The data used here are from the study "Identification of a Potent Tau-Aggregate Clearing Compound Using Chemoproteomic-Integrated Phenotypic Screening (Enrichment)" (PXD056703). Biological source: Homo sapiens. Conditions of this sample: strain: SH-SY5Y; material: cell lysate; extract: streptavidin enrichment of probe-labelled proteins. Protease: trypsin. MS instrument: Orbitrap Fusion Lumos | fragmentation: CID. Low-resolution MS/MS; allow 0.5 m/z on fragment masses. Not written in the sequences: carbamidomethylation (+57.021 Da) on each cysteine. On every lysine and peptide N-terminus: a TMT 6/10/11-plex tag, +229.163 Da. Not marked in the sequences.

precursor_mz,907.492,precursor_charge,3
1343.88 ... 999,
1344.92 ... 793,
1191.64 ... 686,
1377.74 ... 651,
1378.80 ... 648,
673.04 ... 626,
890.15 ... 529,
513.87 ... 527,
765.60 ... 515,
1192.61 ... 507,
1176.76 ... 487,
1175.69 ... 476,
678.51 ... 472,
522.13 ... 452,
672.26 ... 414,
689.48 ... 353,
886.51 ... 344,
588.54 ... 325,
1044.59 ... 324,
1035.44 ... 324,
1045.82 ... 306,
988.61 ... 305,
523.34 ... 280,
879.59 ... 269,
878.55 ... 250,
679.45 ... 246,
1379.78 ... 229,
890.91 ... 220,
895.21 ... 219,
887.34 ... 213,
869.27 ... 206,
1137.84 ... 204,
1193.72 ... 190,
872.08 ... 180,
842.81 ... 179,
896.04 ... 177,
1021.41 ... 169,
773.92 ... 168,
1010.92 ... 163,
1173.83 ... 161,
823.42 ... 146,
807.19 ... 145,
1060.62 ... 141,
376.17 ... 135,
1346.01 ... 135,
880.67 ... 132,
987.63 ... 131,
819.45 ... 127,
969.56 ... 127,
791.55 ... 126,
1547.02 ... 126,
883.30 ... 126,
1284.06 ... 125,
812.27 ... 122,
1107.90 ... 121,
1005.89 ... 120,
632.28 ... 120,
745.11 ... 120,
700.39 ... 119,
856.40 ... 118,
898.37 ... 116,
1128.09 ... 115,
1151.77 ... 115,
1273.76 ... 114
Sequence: MEPLWTGFWPAPSLSLGVPLHR
Match confidence: confident
Share of listed intensity explained: 48%; Bonds covered: 11 of 21; From protein: RUS family member 1 (RUSF1, Q96GQ5); Location: 314-335; Species: Homo sapiens
Fragment ions: y13 = 1343.88, y13 iso1 = 1344.92, b8 = 1191.64, b9 = 1377.74, b9 iso1 = 1378.80, y14²⁺ = 765.60, b8 iso1 = 1192.61, y11 = 1175.69, y6 = 678.51, y13²⁺ = 672.26, b5 = 886.51, y11²⁺ = 588.54, b7 = 1044.59, y8 = 878.55, y6 iso1 = 679.45, b5 iso1 = 887.34, y10-H2O = 1060.62, b6 = 987.63, b6-H2O = 969.56, y7 = 791.55, b4 = 700.39, b21²⁺ = 1273.76